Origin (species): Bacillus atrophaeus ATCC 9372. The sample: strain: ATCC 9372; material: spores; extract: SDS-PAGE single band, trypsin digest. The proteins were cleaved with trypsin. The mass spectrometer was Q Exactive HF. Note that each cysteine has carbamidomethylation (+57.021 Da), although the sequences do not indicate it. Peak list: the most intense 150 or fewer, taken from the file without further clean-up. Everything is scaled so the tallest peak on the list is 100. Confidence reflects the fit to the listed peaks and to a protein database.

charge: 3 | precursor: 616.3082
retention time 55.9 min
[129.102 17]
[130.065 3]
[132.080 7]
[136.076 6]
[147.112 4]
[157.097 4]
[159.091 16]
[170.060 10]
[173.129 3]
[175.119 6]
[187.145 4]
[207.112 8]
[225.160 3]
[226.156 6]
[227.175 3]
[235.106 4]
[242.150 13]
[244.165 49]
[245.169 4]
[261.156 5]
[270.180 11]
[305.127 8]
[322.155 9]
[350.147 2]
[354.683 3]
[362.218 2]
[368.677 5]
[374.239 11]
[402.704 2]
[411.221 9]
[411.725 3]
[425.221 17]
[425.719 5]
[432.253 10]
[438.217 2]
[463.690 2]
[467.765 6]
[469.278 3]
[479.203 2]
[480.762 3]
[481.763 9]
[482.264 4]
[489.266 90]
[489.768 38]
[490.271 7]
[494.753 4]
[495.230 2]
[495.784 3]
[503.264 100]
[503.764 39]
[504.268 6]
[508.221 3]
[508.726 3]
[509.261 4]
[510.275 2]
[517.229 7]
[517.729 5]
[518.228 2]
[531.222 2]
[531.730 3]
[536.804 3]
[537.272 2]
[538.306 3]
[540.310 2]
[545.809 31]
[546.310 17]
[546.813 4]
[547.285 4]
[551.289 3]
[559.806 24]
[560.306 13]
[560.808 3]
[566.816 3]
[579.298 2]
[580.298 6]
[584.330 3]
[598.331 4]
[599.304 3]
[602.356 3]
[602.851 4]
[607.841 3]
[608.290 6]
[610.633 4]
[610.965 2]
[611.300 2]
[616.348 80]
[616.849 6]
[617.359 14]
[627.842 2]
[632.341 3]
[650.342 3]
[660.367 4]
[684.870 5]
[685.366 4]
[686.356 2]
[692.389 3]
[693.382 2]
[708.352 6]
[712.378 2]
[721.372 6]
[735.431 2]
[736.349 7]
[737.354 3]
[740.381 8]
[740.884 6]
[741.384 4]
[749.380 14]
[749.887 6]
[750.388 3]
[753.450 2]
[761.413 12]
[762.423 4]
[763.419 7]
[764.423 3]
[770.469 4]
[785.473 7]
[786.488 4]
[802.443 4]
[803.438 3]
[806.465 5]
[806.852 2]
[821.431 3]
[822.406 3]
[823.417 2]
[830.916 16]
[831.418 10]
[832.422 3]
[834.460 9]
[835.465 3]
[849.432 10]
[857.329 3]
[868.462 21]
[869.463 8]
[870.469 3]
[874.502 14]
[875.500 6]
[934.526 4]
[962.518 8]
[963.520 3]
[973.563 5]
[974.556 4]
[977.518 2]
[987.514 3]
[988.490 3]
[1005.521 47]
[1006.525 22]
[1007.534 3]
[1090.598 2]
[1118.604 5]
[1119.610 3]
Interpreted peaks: y1 175.119, y3 432.253, y4 547.285, y5 660.367, y6 761.413, y7 874.502, y8 973.563, y10^2 584.330, y11^2 627.842, y12^2 684.870, y13^2 749.380, y14^2 830.916, b2 350.147, y13-18^2 740.381, y14-17^2 822.406, b7-17 857.329, a2 322.155, precursor-17^3 610.633, immonium Y 136.076, immonium W 159.091, precursor-17^3 13C 610.965, precursor-17^3 13C2 611.300, y12^2 13C 685.366, y13-18^2 13C 740.884, y13-18^2 13C2 741.384, y13^2 13C 749.887, y13^2 13C2 750.388, y6 13C 762.423, y14^2 13C 831.418, y7 13C 875.500
Peptide candidates: {"WYENSGHVITLDKER": "99%"}
Formula: C82H123N23O26
Calculated monoisotopic mass: 1845.9010 Da
Mass error: +1.0 ppm
Intensity explained: 15%
Bonds covered: 12 of 14
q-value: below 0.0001
Protein's organism: Bacillus atrophaeus
Neutral mass: 1845.903 Da
Order not fixed by the main ion series: G6-H7, K13-E14